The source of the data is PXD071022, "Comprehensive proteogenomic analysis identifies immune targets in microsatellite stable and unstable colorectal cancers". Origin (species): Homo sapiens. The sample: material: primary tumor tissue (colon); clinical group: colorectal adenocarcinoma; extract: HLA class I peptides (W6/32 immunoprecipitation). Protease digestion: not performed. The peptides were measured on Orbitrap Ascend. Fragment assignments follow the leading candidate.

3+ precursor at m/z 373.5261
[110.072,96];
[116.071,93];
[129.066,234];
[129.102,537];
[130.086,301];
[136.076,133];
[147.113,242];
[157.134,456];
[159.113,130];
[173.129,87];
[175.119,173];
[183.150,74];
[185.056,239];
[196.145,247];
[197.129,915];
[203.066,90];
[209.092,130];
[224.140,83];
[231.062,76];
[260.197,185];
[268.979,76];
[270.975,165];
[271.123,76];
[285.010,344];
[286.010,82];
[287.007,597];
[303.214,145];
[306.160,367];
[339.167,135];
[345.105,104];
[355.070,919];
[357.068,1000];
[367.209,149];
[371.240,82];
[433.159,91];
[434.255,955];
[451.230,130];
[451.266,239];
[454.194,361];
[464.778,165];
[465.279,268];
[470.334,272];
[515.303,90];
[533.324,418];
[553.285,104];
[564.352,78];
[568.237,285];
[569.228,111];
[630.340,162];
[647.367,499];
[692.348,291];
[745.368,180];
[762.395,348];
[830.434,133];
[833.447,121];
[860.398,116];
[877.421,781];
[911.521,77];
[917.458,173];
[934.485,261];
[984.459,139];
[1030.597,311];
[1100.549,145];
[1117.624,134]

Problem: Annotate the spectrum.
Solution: 129.102 y(1)-18, 130.086 y(1)-17, 147.113 y(1), 224.140 b(2)-18, 303.214 y(2), 339.167 b(3)-18, 345.105 int DDN, 434.255 y(3), 454.194 b(4)-18, 533.324 y(4), 568.237 b(5)-18, 630.340 y(5)-17, 647.367 y(5), 745.368 y(6)-17, 762.395 y(6), 860.398 y(7)-17, 877.421 y(7)

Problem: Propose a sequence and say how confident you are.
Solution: QIDDNVMRK
Match probability: 99%